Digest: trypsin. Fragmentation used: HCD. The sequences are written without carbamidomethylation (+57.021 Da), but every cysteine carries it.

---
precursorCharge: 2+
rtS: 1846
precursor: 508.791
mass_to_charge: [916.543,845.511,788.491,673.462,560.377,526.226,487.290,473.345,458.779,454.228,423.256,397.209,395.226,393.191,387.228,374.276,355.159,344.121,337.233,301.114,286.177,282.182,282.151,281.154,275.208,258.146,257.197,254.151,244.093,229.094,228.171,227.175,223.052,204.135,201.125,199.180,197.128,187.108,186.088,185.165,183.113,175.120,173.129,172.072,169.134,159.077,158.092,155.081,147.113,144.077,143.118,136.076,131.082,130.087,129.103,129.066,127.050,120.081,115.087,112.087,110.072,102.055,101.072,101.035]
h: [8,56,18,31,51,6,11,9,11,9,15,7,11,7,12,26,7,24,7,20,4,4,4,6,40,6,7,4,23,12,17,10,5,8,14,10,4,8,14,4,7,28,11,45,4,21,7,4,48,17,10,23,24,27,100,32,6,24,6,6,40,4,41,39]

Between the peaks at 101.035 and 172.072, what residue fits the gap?
The gap is 71.037, which matches alanine (A), residue mass 71.037.

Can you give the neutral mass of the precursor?
Computed: 1015.567 Da. Method: (m/z − 1.00728) × 2.

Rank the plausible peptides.
[Carbamyl]-GAGDLSVVKK
Match confidence: 0.99

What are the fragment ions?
{"101.04": "b1", "101.07": "internal AG-CO", "129.07": "internal AG", "129.10": "y1-H2O", "130.09": "y1-NH3", "144.08": "a2", "147.11": "y1", "172.07": "b2", "173.13": "internal LS-CO", "183.11": "internal LS-H2O", "187.11": "internal SV", "201.13": "internal LS", "228.17": "internal VK", "229.09": "b3", "244.09": "internal AGD", "257.20": "y2-H2O", "275.21": "y2", "286.18": "internal SVV", "337.23": "y6^2", "344.12": "b4", "374.28": "y3", "423.26": "y8^2", "458.78": "y9^2", "473.35": "y4", "526.23": "b6-H2O", "560.38": "y5", "673.46": "y6", "788.49": "y7", "845.51": "y8", "916.54": "y9"}

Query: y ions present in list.
y1, y2, y3, y4, y5, y6, y7, y8 and y9.

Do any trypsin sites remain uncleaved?
Yes, 1: after K9.